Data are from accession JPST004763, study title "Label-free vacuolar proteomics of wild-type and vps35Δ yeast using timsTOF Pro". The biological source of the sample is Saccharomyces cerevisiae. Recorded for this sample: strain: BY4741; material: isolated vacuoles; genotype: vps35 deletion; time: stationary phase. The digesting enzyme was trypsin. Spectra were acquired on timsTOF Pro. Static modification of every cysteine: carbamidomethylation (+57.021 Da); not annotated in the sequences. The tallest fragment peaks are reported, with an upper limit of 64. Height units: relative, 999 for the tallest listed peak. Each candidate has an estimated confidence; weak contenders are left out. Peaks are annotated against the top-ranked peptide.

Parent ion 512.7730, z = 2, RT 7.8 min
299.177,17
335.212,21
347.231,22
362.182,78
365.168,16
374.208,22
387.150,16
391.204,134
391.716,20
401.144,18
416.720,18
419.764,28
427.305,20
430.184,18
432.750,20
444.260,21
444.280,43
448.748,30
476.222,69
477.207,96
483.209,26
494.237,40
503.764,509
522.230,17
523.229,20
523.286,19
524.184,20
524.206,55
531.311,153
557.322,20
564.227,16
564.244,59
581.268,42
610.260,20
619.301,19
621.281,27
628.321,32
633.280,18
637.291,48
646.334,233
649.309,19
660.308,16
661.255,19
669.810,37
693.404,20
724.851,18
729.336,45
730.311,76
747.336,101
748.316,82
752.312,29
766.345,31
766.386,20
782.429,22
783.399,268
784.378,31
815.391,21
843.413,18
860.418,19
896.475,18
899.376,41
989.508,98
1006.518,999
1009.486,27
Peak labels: y3 = 347.23, y4 = 444.28, y5 = 531.31, y6 = 646.33, y7 = 783.40, y8 = 896.48, y8++ = 448.75, b4 = 494.24, b5 = 581.27, y6-H2O = 628.32, y7-NH3 = 766.39, b3-NH3 = 362.18, b4-H2O = 476.22, b4-NH3 = 477.21, b5-NH3 = 564.24, b6-H2O = 660.31, b7-H2O = 747.34, b7-NH3 = 748.32, b8-H2O = 860.42, parent-H2O++ = 503.76, int(DSPS) = 387.15
Top hit: QLHDSPSLK (0.99)
Chemical formula: C44H73N13O15
Error: -3.4 ppm
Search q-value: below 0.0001
Protein match: Nucleolar complex protein 2 (NOC2, P39744)
Organism: Saccharomyces cerevisiae
Precursor neutral mass: 1023.531 Da